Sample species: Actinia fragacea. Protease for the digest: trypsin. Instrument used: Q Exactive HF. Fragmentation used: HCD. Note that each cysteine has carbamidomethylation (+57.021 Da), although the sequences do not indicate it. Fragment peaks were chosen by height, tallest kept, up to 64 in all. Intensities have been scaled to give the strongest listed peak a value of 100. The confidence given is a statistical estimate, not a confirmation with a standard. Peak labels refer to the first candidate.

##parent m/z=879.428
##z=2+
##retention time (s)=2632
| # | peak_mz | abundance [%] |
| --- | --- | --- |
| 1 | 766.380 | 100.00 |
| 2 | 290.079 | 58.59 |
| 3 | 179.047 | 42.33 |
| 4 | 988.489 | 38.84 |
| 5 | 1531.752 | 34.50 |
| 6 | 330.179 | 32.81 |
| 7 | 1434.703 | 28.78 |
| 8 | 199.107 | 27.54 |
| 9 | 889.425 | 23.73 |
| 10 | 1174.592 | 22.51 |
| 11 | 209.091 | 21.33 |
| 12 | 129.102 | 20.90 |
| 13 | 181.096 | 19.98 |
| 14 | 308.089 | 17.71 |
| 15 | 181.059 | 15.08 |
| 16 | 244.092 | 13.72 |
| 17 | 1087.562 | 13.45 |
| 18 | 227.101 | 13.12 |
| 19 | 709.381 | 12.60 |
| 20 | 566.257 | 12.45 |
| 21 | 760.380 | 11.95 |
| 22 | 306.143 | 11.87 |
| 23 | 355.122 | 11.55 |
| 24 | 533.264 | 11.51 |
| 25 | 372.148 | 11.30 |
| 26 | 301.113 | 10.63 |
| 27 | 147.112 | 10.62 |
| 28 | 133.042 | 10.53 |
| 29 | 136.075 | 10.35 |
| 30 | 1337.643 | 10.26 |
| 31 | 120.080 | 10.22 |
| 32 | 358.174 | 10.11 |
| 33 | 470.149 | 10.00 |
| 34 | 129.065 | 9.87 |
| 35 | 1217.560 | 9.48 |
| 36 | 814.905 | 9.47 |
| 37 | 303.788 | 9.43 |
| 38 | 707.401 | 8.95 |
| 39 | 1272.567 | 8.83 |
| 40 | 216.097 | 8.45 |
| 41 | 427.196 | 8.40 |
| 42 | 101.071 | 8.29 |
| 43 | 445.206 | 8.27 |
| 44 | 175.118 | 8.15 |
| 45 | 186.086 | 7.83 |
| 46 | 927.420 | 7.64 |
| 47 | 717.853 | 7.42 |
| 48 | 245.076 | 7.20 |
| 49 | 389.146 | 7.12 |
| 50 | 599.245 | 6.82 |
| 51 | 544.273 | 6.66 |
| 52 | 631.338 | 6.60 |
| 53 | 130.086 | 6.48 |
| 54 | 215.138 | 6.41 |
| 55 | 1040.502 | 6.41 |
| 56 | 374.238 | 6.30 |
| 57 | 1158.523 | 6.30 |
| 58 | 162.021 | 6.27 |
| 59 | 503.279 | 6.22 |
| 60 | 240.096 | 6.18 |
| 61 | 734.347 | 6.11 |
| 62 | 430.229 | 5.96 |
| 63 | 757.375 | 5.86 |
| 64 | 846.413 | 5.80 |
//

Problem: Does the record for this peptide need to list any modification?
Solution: The answer is no.

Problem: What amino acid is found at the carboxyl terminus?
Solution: The residue is lysine (K).

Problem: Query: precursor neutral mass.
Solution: A neutral mass of 1756.841 Da follows from (m/z − 1.00728) × 2.

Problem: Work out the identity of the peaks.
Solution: {"Imm-Q": 101.071, "y1-H2O": 129.102, "y1-NH3": 130.086, "Imm-Y": 136.075, "y1": 147.112, "a2": 199.107, "b2-H2O": 209.091, "int(EN-CO)": 216.097, "b2": 227.101, "int(EN)": 244.092, "b3-H2O": 306.143, "int(PPY)": 358.174, "int(QEN)": 372.148, "y3": 374.238, "int(PPYS)": 445.206, "y4": 503.279, "int(PPYSV)": 544.273, "b5-H2O": 566.257, "y5": 631.338, "y12++": 717.853, "y13-H2O++": 757.375, "y6": 760.380, "y13++": 766.380, "y14++": 814.905, "y7": 889.425, "y8": 988.489, "y9": 1087.562, "y10": 1174.592, "y11": 1337.643, "y12": 1434.703, "y13": 1531.752}

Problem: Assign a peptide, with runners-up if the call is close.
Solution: EPPPYSVVEEQENLK - 0.99

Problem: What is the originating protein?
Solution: Secretory carrier-associated membrane protein (LOC116299979, A0A6P8IDT1, Actinia tenebrosa), residues 75 to 89.

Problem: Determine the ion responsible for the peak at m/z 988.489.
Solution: The signal at m/z 988.489 is annotated y8: the last 8 residues (VEEQENLK), charge 1+.

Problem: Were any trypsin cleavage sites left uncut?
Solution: No site was missed.

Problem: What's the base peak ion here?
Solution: The ion observed at m/z 766.380 is y13++. It represents the last 13 residues (PPYSVVEEQENLK), charge 2+.